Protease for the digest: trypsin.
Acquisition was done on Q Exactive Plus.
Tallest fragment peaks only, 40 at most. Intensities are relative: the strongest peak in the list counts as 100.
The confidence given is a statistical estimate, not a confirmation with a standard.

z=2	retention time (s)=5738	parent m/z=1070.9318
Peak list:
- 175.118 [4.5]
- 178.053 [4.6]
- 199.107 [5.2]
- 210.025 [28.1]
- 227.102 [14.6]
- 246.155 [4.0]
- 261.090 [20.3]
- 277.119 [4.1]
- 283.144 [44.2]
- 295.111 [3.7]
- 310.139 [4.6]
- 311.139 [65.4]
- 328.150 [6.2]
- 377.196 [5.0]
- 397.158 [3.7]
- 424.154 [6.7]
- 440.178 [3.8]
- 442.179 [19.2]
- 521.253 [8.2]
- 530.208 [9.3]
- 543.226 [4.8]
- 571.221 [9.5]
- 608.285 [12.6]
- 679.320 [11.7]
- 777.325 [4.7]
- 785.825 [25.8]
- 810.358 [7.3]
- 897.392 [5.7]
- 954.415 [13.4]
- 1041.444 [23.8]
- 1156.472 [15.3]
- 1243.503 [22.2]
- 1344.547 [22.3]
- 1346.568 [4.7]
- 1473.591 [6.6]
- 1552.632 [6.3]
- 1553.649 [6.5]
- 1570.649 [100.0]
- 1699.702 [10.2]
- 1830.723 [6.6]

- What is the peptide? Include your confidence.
  FYMEPETSDSGSMASGSMAR, probability 99%

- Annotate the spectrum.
  1570.649 is y16; 311.139 is b2; 283.144 is a2; 785.825 is y16++; 1041.444 is y11; 1344.547 is y14; 1243.503 is y13; 261.090 is internal ME; 442.179 is b3; 1156.472 is y12; 227.102 is internal EP; 954.415 is y10; 608.285 is y6; 679.320 is y7; 1699.702 is y17; 571.221 is b4; 530.208 is internal PETSD; 521.253 is y5; 810.358 is y8; 424.154 is internal YME; 1473.591 is y15; 1830.723 is y18; 1552.632 is y16-H2O; 328.150 is internal PET; 897.392 is y9; 199.107 is internal EP-CO; 377.196 is y3; 543.226 is a4; 310.139 is internal PET-H2O; 175.118 is y1; 246.155 is y2; 295.111 is internal YM

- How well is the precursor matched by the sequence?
  Taking 1070.9346 as the calculated m/z, the error equals -2.7 ppm.

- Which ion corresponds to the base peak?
  The signal at m/z 1570.649 is annotated y16: the last 16 residues (PETSDSGSMASGSMAR), charge 1+.